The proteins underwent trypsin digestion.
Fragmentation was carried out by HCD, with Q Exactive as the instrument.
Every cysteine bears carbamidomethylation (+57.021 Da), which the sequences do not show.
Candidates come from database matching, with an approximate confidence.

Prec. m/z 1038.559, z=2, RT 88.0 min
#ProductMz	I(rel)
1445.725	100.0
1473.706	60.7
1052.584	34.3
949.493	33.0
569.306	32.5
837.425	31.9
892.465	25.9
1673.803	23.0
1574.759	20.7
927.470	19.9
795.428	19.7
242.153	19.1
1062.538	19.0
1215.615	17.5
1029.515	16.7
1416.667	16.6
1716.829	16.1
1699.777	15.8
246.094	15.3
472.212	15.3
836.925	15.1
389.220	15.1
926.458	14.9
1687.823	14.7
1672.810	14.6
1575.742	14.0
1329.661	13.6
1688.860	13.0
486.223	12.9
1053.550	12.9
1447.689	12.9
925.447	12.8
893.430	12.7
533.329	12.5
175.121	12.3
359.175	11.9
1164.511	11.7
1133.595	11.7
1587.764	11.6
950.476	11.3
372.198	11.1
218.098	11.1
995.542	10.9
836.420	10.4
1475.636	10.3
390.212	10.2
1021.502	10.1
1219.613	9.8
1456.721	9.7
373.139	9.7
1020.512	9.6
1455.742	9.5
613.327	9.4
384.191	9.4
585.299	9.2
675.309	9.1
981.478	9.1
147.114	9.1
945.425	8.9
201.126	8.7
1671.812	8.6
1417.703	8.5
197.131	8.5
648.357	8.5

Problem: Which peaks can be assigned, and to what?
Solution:
175.121,y1+ +R
569.306,y5+
892.465,y8+ +PPE
1062.538,y10+ +LG
1133.595,y11+ +A
1445.725,y14+ +PSQ
1574.759,y15+ +E
242.153,b2+ +QL
389.220,b3+ +F
372.198,b3-NH3+
613.327,b5-H2O+
926.458,b8-NH3+
384.191,internal-PSQA

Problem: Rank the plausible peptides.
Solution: QLFLEPSQALGPPEPPEAR
P(correct): 99%